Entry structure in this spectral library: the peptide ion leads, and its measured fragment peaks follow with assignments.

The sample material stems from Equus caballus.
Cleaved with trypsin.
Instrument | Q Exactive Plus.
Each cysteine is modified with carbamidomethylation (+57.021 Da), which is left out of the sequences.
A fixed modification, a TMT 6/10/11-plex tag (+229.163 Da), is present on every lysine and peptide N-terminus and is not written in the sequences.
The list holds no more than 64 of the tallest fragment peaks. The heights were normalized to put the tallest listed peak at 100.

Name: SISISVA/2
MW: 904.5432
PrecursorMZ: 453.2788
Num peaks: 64
101.071 10
102.055 7
103.054 7
110.071 77
114.092 8
117.066 7
120.081 100
132.102 58
133.043 9
133.086 5
136.075 21
143.118 33
145.060 14
159.091 13
173.150 6
175.119 7
176.159 12
183.113 8
188.160 6
189.123 36 y2
195.125 7
201.123 9
209.164 12
228.160 6
230.170 94 intact tag
248.180 26
276.156 5 y3
317.202 18 b1
322.248 27
329.238 8
343.254 7
344.213 7
358.228 6
359.212 9
365.240 9
376.275 52
377.238 12
390.256 9
393.233 37
400.239 7
408.292 7
418.249 44
422.289 8
429.302 8
430.290 8 b2
435.332 80
457.296 23
464.832 6
472.297 7
476.307 13
478.323 7
478.831 12
489.321 21 a3
491.301 22
499.307 6 b3-H2O
506.316 37
517.318 68 b3
571.369 8
605.385 12
627.398 7
630.400 30 b4
639.370 11
717.431 9 b5
719.425 6
Probability correct: 90%

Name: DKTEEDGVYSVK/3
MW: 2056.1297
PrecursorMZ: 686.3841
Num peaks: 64
102.055 14 imm(E)
110.071 16
136.075 38 imm(Y)
148.060 14
155.127 8
173.149 15
176.159 8
186.152 8
199.107 18
212.641 9
217.133 9
226.118 23
227.102 27
230.170 100 intact tag
248.181 10
249.107 10
258.108 8
259.092 15
261.168 9
329.238 7
345.196 14 b1
350.760 8
356.144 14
360.155 9
373.171 31
374.154 25
376.275 47 y1
393.305 7
407.300 10
435.810 10
458.283 14
466.776 9 b4(2+)
473.334 10
475.343 26 y2
486.336 17
500.333 37
531.298 9 b5(2+)
548.858 15
553.222 7
562.374 19 y3
587.322 13
587.419 9
588.811 42 b6(2+)
598.888 8
612.891 16
617.322 30 b7(2+)
652.857 16
661.422 19
666.854 18 b8(2+)
677.913 11
680.385 7 precursor-H2O(3+)
689.417 43
701.370 7
725.440 23 y4
791.906 7 b10(2+)
813.598 9
829.425 12
845.544 10
881.526 14 y6
950.007 13
952.010 26
971.660 8
999.659 27
1217.717 14
Probability correct: 99%